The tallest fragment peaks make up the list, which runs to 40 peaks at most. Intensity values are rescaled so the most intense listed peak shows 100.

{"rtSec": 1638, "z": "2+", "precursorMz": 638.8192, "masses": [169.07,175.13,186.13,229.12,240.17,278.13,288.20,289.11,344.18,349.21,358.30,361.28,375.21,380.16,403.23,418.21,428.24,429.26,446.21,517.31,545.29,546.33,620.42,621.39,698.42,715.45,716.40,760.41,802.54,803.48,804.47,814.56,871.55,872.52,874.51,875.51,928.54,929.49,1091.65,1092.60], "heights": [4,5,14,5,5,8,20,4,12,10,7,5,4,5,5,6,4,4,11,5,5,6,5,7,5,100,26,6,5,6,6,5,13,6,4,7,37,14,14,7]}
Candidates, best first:
1. ANYGGVPQSDLR	99%
PTMs: none
Chemical formula: C54H85N17O19
Calculated monoisotopic mass: 1275.6208 Da
Precursor mass error: +2.4 ppm
Share of listed intensity explained: 75%
Backbone bonds with an ion: 8 of 11
Measured neutral mass: 1275.624 Da
Termini: one end was not made by the enzyme
Residues the ladder does not order: A1-N2, P7-S9
Assignments: 169.07 -> b(2)-NH3, 175.13 -> y(1), 186.13 -> b(2), 288.20 -> y(2), 349.21 -> b(3), 358.30 -> y(6)(2+), 403.23 -> y(3), 446.21 -> b(5)-NH3, 545.29 -> b(6)-NH3, 546.33 -> y(10)(2+), 698.42 -> y(6)-NH3, 715.45 -> y(6), 716.40 -> y(6) isotope, 814.56 -> y(7), 871.55 -> y(8), 872.52 -> y(8) isotope, 874.51 -> b(9), 928.54 -> y(9), 929.49 -> y(9) isotope, 1091.65 -> y(10), 1092.60 -> y(10) isotope

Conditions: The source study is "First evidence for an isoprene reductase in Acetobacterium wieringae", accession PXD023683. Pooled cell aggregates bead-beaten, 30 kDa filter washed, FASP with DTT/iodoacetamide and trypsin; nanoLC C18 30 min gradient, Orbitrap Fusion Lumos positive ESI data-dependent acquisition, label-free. Conditions of this sample: organism: enrichment culture (Acetobacterium wieringae and Comamonas sp.); material: cells; medium: H2/bicarbonate minimal medium; treatment: no isoprene; time: 10 days. Cleavage enzyme: trypsin. Precursors were fragmented using HCD; instrument: Orbitrap Fusion Lumos. MS2 resolution: low (0.5 m/z tolerance).